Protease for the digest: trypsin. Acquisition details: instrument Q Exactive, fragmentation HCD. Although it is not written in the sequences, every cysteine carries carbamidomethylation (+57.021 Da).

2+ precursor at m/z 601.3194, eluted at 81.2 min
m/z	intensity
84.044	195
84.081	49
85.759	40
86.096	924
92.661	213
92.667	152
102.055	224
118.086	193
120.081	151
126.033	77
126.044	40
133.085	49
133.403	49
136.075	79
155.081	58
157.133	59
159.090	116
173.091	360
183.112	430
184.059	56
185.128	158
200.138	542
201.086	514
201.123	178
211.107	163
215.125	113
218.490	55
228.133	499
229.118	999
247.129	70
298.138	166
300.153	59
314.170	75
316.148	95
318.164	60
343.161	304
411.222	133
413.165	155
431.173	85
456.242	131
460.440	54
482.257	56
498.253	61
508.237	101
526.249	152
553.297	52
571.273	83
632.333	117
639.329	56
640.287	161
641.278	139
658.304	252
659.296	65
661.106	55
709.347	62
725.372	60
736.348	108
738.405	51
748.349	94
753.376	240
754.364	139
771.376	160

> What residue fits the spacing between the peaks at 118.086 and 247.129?
Difference 129.043, in line with glutamate (E) (residue mass 129.043).

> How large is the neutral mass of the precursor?
Result 1200.624 Da; calc: (m/z − 1.00728) × 2.

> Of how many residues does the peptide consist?
Number of residues: 11.

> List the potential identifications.
NLDLDSIIAEV - 99%

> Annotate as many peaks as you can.
m/z 118.086: y1
m/z 247.129: y2
m/z 318.164: y3
m/z 228.133: b2
m/z 343.161: b3
m/z 456.242: b4
m/z 571.273: b5
m/z 658.304: b6
m/z 771.376: b7
m/z 229.118: y2-H2O
m/z 300.153: y3-H2O
m/z 211.107: b2-NH3
m/z 640.287: b6-H2O
m/z 641.278: b6-NH3
m/z 753.376: b7-H2O
m/z 754.364: b7-NH3
m/z 200.138: a2
m/z 157.133: int IA-CO
m/z 173.091: int AE-CO
m/z 183.112: int SI-H2O
m/z 185.128: int IA
m/z 201.086: int AE
m/z 201.123: int SI
m/z 298.138: int LDS-H2O
m/z 314.170: int IAE
m/z 316.148: int LDS
m/z 431.173: int DLDS
m/z 84.044: E-H2O immonium
m/z 86.096: L/I immonium
m/z 102.055: E immonium

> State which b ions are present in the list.
b2, b3, b4, b5, b6 and b7.

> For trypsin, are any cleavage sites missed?
Count: 0.